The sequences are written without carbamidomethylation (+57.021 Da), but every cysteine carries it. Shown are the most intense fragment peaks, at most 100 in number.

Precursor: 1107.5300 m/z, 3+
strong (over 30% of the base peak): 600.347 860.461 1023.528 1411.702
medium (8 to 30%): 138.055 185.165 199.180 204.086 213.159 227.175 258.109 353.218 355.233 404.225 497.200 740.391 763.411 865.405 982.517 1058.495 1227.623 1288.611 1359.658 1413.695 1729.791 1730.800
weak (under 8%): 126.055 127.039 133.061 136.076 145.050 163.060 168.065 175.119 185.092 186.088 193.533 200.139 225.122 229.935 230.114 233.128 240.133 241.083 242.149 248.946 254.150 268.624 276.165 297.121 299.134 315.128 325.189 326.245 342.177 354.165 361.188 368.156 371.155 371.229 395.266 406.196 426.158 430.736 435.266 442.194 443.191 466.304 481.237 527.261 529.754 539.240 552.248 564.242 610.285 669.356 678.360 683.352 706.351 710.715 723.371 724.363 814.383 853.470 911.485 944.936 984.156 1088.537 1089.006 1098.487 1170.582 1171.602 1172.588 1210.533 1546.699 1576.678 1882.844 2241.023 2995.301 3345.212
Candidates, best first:
#1 GGSFRLLQ[+0.9840]EGQALEYVCPSGFYPYPVQTR, very low
#2 GGSFRLLQEGQ[+0.9840]ALEYVCPSGFYPYPVQTR, very low
#3 GGSFRLLQEGQALEYVCPSGFYPYPVQTR via the M+1 peak, very low
Precursor neutral mass: 3319.568 Da
Peak annotations, assuming the first: y1 at 175.12, y2 at 276.17, y3 at 404.23, y5 at 600.35, y6 at 763.41, y8 at 1023.53, y9 at 1170.58, y10 at 1227.62, y12 at 1411.70, y12++ at 706.35, y28+++ at 1088.54, b8 at 860.46, b8++ at 430.74, internal-EGQ-H2O at 297.12, internal-EGQ at 315.13, internal-PVQ at 325.19, internal-LEY at 406.20, internal-PSGFY at 552.25, imm. Y at 136.08

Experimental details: The sample was sourced from Homo sapiens. The digest was prepared with trypsin. For these spectra the fragmentation method was HCD.